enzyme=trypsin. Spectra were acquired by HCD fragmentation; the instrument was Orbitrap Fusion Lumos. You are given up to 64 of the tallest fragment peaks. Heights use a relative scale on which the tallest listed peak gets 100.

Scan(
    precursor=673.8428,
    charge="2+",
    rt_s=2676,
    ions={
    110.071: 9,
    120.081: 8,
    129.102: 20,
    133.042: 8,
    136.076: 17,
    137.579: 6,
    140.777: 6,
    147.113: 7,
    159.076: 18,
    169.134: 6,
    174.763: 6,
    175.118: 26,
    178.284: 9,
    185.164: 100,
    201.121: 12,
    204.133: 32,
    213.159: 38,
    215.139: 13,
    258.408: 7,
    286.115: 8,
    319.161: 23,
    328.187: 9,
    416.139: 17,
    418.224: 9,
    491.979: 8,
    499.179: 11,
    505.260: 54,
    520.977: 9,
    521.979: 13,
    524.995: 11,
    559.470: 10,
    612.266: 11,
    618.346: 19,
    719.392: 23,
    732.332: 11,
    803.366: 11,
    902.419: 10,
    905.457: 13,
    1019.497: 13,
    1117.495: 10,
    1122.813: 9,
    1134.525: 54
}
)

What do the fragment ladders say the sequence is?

The precursor ion (m/z 673.8428, charge 2+) has a neutral mass of 1345.671 Da.

From the C-terminus, the y series, with water plus one proton (19.018) as its origin:
y1 147.113: +128.095 = K
y2 204.133: +57.020 = G
y3 319.161: +115.028 = D
y4 418.224: +99.063 = V
y5 505.260: +87.036 = S
y6 618.346: +113.086 = L/I
y7 719.392: +101.046 = T
y8 905.457: +186.065 = E(+57.02)
y9 1019.497: +114.040 = N
y10 1134.525: +115.028 = D
Gap between the last y ion and the whole peptide (MH+): 212.15 = a mass that would fit L/I + V

From the N-terminus, the b series, with one proton (1.007) as its origin:
b2 213.159: +212.152 = a mass that would fit L/I + V
b3 328.187: +115.028 = D

Combined: [212.152 Da]DNE(+57.02)TLSVDGK. These steps give only the mass of each gap. Read L as L or I.

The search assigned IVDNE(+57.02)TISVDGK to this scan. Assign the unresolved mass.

Gap 212.152 -> IV (212.152)
Total: 1345.673 Da calculated, 1345.671 Da from the precursor.

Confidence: 90%
Annotated peaks: a2 = 185.164 | y5 = 505.260 | y10 = 1134.525 | b2 = 213.159 | y2 = 204.133 | y7 = 719.392 | y3 = 319.161 | y1-H2O = 129.102 | y6 = 618.346 | int. DNE(+57.02) = 416.139 | y9 = 1019.497 | int. TI = 215.139 | y8 = 905.457 | int. IS = 201.121 | y10-NH3 = 1117.495 | b3 = 328.187 | y4 = 418.224 | y1 = 147.113